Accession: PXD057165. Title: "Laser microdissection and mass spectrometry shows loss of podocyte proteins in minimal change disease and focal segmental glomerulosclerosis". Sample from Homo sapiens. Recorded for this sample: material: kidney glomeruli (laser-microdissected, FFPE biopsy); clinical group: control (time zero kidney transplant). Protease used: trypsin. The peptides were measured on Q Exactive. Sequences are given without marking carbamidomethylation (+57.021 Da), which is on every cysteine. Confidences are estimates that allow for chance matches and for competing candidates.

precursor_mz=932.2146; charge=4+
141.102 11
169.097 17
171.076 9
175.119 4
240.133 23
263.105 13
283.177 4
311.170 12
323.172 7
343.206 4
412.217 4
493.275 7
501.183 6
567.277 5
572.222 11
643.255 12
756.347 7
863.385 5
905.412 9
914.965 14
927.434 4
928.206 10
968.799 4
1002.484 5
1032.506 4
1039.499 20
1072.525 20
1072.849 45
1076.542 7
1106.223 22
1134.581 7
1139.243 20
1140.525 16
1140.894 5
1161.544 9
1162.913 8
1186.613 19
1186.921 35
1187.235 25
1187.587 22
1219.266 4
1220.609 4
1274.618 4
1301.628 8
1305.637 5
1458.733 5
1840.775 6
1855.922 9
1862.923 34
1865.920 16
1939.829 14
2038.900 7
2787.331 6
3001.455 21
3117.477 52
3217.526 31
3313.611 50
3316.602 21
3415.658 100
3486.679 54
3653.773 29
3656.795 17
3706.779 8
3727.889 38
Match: APAATVVDVDEVRGSGEEGTEVVALLESERPEEGTK
Assignment confidence: fairly confident, 90%
Other possibilities: none close
Modified residues: none | Chemical formula: C156H257N43O62 | Error: +0.4 ppm | Intensity explained: 34% | Backbone bonds with an ion: 12 of 35 | From protein: Podocin (NPHS2, Q9NP85) | Location: 59-94 | Taxon: Homo sapiens
Fragment assignments:
* 1032.506 = y9
* 1161.544 = y10
* 1274.618 = y11
* 1458.733 = y13
* 2787.331 = y26
* 3001.455 = y28
* 1039.499 = y29+++
* 1072.525 = y30+++
* 3415.658 = y32
* 1139.243 = y32+++
* 3486.679 = y33
* 1162.913 = y33+++
* 169.097 = b2
* 240.133 = b3
* 311.170 = b4
* 412.217 = b5
* 493.275 = b6-H2O
* 141.102 = a2
* 283.177 = a4